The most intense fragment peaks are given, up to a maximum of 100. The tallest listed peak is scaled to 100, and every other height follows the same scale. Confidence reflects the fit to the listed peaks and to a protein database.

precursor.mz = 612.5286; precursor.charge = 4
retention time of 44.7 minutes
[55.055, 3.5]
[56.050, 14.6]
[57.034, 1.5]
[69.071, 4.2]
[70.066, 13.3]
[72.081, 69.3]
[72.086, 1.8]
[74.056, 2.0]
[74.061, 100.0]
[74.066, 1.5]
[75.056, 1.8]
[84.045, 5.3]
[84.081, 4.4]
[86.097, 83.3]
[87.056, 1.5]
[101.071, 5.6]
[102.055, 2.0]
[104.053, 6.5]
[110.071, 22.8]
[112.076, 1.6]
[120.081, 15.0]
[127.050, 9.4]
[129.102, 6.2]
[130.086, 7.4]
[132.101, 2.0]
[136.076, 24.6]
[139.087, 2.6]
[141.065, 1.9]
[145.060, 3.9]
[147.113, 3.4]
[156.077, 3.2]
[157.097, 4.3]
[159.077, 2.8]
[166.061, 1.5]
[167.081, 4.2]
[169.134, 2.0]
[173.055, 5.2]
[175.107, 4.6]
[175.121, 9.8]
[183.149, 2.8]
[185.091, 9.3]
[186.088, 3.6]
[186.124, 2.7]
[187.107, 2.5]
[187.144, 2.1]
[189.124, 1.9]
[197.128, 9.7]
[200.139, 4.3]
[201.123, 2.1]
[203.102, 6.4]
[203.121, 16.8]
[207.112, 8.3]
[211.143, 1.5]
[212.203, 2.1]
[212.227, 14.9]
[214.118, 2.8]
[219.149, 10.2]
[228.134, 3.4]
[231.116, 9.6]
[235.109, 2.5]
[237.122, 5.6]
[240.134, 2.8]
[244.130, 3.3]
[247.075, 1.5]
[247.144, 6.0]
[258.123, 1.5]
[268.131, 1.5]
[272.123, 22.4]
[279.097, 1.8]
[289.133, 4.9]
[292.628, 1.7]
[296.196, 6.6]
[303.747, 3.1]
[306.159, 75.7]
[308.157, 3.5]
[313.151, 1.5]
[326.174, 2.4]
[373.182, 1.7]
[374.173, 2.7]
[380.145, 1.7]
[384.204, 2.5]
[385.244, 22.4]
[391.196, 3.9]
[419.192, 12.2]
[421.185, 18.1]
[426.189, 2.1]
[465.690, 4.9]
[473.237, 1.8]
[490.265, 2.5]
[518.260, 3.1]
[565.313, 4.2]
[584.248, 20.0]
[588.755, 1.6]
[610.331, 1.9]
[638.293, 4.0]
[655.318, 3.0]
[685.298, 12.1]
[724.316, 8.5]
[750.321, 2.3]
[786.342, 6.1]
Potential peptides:
* GDVFVHGYREDGDITTTYDMR (confident)
PTMs: none | Chemical formula: C105H155N29O37S | Monoisotopic mass: 2446.0859 Da | Mass error: -0.3 ppm | Intensity explained: 68% | Backbone bonds with an ion: 13 of 20 | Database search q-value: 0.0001 | Protein: Phosphoketolase (FTRO_0080320, A0A3F3H105) | Taxon: Fructobacillus tropaeoli | Precursor neutral mass: 2446.085 Da | Order taken from the database: G1-D2, G7-D11, G12-D13, I14-T15
Fragment assignments: {"72.08": "imm V", "74.06": "imm T", "84.05": "imm E-H2O", "86.10": "imm L/I", "102.06": "imm E", "104.05": "imm M", "110.07": "imm H", "120.08": "imm F", "136.08": "imm Y", "145.06": "a2", "173.06": "b2", "175.11": "TT-CO internal", "175.12": "y1", "185.09": "TT-H2O internal", "203.10": "TT internal", "219.15": "VF-CO internal", "244.13": "a3", "247.08": "DM internal", "247.14": "VF internal", "272.12": "b3", "279.10": "YD internal", "289.13": "y2-NH3", "292.63": "y4++", "306.16": "y2", "380.15": "TYD internal", "384.20": "FVH internal", "391.20": "a4", "419.19": "b4", "421.19": "y3", "490.27": "a5", "518.26": "b5", "584.25": "y4", "638.29": "b11++", "655.32": "b6", "685.30": "y5", "724.32": "b13++", "786.34": "y6"}

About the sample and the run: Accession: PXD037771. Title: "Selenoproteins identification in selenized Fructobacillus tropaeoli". The analysed material came from Fructobacillus tropaeoli. The peptides come from proteins digested with trypsin. Mass spectrometer: Q Exactive HF. Fragmentation method: HCD.